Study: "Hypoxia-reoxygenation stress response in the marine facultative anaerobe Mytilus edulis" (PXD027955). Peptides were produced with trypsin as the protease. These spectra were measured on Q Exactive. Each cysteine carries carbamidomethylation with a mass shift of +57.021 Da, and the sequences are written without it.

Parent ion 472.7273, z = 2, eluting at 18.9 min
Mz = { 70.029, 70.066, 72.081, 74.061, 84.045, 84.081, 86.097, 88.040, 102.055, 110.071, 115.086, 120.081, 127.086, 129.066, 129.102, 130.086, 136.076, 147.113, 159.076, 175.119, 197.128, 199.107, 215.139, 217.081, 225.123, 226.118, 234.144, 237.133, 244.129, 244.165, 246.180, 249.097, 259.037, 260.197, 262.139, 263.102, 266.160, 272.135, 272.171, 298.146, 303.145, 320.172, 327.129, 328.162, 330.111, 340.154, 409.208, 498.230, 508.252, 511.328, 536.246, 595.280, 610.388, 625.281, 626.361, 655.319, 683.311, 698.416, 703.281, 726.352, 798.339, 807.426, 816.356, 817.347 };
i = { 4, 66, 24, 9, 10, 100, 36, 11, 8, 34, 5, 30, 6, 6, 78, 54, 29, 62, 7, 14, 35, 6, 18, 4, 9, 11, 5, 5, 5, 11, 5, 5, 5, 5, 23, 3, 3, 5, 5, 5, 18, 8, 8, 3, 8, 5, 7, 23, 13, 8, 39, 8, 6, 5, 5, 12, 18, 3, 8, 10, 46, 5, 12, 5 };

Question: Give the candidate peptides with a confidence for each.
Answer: YRSEFDK [firm, 98%]

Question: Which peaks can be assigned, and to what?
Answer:
- y1, 147.113
- y2, 262.139
- y3, 409.208
- y5, 625.281
- b2, 320.172
- b4, 536.246
- b5, 683.311
- b6, 798.339
- y1-18, 129.102
- y1-17, 130.086
- y2-18, 244.129
- b2-17, 303.145
- a4, 508.252
- a5, 655.319
- imm E-18, 84.045
- imm K-17, 84.081
- imm D, 88.040
- imm E, 102.055
- imm F, 120.081
- imm Y, 136.076

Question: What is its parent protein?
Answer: STXBP1 (MEDL_53419, A0A8S3U5K4), residues 188 to 194 (not unique: other genes encoding it, 1).

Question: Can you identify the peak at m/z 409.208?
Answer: At m/z 409.208: y3, corresponding to the last 3 residues (FDK), charge 1+.

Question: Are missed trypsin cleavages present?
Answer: Yes; the enzyme missed 1, after R2.